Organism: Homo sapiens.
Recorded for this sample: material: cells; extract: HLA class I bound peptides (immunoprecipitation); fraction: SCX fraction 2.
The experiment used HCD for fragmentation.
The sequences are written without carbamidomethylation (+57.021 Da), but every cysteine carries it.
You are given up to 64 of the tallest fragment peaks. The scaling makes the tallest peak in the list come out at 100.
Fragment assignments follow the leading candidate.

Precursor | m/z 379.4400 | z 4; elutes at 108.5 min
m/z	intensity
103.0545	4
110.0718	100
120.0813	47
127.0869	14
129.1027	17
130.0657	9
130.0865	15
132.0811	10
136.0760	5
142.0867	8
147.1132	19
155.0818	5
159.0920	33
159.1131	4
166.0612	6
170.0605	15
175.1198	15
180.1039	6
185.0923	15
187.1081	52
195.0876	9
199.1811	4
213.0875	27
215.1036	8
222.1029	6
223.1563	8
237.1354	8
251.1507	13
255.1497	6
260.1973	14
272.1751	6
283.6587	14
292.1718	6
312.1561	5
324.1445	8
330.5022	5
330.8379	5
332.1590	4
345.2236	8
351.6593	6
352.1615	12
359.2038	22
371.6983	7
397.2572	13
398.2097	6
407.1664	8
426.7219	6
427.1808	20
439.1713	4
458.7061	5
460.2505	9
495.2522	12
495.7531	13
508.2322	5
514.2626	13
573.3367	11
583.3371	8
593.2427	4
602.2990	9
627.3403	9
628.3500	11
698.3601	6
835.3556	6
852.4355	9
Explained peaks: 110.0718 immonium H | 127.0869 internal GP-CO | 129.1027 y1-H2O | 130.0865 y1-NH3 | 147.1132 y1 | 155.0818 internal GP | 159.0920 immonium W | 185.0923 a2 | 187.1081 internal DV-CO | 195.0876 internal HG | 213.0875 b2 | 215.1036 internal DV | 223.1563 internal HL-CO | 237.1354 internal VH | 251.1507 internal HL | 260.1973 y2 | 283.6587 y4-NH3^2 | 292.1718 y4^2 | 312.1561 b3 | 324.1445 internal WH | 330.5022 y8^3 | 330.8379 y8^3 13C | 332.1590 b6^2 | 352.1615 internal DVH | 397.2572 y3 | 398.2097 y6^2 | 407.1664 internal HGPD | 426.7219 y7^2 | 427.1808 b4 | 439.1713 internal DWH | 495.2522 y8^2 | 495.7531 y8^2 13C | 583.3371 y4 | 602.2990 y10^2 | 698.3601 y5 | 852.4355 y7
Best candidate: PDVDVHGPDWHLK
P(correct): 0.99
Chemical formula: C69H99N19O20
Monoisotopic mass: 1513.7314 Da